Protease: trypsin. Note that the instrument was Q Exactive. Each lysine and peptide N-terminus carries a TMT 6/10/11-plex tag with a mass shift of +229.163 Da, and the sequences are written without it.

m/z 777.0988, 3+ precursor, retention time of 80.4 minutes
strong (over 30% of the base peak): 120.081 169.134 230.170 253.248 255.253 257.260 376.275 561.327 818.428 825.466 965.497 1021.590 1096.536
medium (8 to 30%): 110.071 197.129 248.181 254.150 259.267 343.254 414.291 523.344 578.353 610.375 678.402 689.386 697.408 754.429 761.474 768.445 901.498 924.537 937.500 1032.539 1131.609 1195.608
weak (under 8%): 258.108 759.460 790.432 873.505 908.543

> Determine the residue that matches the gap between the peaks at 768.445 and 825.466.
Taking the difference yields 57.021, in agreement with glycine (G), residue mass 57.021.

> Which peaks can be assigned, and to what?
120.081 = Imm-F | 169.134 = int. PV-CO | 197.129 = int. PV | 230.170 = tag ion | 254.150 = int. PVG | 258.108 = int. QE | 343.254 = b1 | 376.275 = y1 | 414.291 = b2 | 523.344 = y2 | 561.327 = b3 | 610.375 = y3 | 689.386 = b4 | 697.408 = y4 | 754.429 = b5-CH4SO | 768.445 = y5 | 790.432 = a5 | 818.428 = b5 | 825.466 = y6 | 901.498 = b6-CH4SO | 924.537 = y7 | 937.500 = a6 | 965.497 = b6 | 1021.590 = y8 | 1032.539 = b7-CH4SO | 1096.536 = b7 | 1131.609 = b8-CH4SO | 1195.608 = b8

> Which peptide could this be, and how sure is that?
LAM(+15.99)QEFMVLPVGASSFK [99%]

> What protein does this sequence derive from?
phosphopyruvate hydratase (KIW84_031434, A0A9D4XT24, Pisum sativum), residues 168 to 184.

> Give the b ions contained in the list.
b1, b2, b3, b4, b5, b6, b7 and b8.

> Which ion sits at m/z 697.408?
What appears at m/z 697.408 is y4, namely the last 4 residues (SSFK), charge 1+.